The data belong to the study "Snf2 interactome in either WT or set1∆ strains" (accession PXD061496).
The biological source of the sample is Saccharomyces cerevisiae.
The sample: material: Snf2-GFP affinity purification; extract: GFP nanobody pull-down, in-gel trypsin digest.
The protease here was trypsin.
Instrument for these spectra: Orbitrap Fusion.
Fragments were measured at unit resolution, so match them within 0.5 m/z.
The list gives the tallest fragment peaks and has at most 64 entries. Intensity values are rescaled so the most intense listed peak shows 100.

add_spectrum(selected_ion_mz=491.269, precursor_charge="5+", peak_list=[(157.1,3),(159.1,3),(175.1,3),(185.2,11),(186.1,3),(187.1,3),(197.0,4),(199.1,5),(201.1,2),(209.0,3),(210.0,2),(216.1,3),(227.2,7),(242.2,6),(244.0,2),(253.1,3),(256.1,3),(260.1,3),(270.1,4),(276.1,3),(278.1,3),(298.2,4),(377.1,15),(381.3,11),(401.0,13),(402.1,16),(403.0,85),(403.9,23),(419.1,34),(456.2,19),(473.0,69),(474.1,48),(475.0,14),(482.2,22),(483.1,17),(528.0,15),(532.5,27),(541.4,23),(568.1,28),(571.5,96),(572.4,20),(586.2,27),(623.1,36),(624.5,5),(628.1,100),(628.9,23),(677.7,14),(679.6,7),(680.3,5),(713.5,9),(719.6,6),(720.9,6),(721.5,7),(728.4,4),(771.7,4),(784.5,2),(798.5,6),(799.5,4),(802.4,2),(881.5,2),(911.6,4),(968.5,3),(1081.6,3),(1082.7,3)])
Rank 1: IALQDKEITSVLSNLHE[Carbamidomethyl]SNKR
Confidence in the match: 0.35
Could also be: IALQDKEITSVLSNLH[Carbamidomethyl]ESNKR - 0.25; IALQDKEITSVLSNLHESNK[Carbamidomethyl]R - 0.10
Precursor neutral mass: 2451.309 Da
Peaks accounted for (first sequence): 175.1 is y1; 185.2 is b2; 270.1 is a3; 298.2 is b3; 419.1 is y10+++; 456.2 is b8++; 528.0 is y8++; 541.4 is b5; 571.5 is y9++; 628.1 is y10++; 677.7 is y11++; 720.9 is y12++; 771.7 is y13++; 798.5 is b7; 911.6 is b8; 1081.6 is b10-H2O